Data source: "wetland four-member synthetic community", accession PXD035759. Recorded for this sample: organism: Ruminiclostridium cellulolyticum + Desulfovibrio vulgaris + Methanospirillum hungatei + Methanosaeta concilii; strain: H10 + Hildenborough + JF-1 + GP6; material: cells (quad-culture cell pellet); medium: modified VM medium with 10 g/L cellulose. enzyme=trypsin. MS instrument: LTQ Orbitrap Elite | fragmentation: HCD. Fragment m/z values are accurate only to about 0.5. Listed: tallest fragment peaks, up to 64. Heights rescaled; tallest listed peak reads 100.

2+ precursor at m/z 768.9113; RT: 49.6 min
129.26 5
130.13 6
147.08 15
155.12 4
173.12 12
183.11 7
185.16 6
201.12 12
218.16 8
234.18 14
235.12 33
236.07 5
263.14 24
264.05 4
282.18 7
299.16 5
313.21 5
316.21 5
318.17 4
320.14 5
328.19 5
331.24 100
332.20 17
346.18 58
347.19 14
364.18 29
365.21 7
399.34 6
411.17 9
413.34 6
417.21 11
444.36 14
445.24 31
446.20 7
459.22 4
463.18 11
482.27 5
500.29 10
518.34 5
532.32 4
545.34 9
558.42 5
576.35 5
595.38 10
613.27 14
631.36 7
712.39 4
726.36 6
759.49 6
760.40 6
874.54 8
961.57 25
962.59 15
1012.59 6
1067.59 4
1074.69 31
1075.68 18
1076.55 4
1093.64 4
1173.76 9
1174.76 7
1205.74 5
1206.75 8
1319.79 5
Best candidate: DFTVLSDTITIPSK
Match confidence: 0.99
Elemental formula: C69H113N15O24 | Calculated mass: 1535.8083 Da | Precursor error: -0.2 ppm | Matched intensity: 65% | Bonds covered: 11 of 13 | Species: Ruminiclostridium cellulolyticum | Precursor neutral mass: 1535.808 Da
Ion assignments: 130.13 (y1-NH3); 147.08 (y1); 234.18 (y2); 235.12 (a2); 263.14 (b2); 313.21 (y3-H2O); 331.24 (y3); 346.18 (b3-H2O); 364.18 (b3); 365.21 (b3 13C); 444.36 (y4); 445.24 (b4-H2O); 463.18 (b4); 545.34 (y5); 558.42 (b5-H2O); 576.35 (b5); 759.49 (y7); 874.54 (y8); 961.57 (y9); 962.59 (y9 13C); 1074.69 (y10); 1075.68 (y10 13C); 1093.64 (b10); 1173.76 (y11); 1174.76 (y11 13C); 1206.75 (b11)